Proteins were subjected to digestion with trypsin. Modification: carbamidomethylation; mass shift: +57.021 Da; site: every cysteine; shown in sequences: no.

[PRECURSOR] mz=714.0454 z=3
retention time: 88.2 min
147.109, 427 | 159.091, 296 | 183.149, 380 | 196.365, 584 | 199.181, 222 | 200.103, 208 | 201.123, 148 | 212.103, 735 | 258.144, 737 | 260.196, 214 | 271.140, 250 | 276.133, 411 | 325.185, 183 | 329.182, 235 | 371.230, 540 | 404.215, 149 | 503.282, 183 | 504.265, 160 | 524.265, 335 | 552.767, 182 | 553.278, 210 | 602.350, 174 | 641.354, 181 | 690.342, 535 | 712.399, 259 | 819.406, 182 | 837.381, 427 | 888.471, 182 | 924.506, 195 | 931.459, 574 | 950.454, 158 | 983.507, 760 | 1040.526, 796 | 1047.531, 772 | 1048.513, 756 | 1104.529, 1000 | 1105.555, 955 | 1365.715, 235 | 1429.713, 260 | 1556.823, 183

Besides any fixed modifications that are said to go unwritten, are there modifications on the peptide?
Yes. Modification entry: oxidation on M15.

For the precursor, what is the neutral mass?
2139.114 Da, calculated as (m/z − 1.00728) × 3.

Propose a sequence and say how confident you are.
SGILAQAAPNIGPLM(ox)WDELK
ID confidence: 99%

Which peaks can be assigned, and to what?
159.091  immonium W
258.144  b3
260.196  y2
271.140  internal AQA
325.185  internal PNI
371.230  b4
504.265  y4
524.265  y8²⁺
552.767  y9²⁺
641.354  b7
690.342  y5
712.399  b8
837.381  y6
950.454  y7
1047.531  y8
1104.529  y9

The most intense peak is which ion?
m/z 1104.529 corresponds to y9, i.e. the last 9 residues (GPLMWDELK), charge 1+.

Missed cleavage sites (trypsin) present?
There are none.

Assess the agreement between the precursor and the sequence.
By calculation the m/z is 714.0418, which means an error of +5.1 ppm.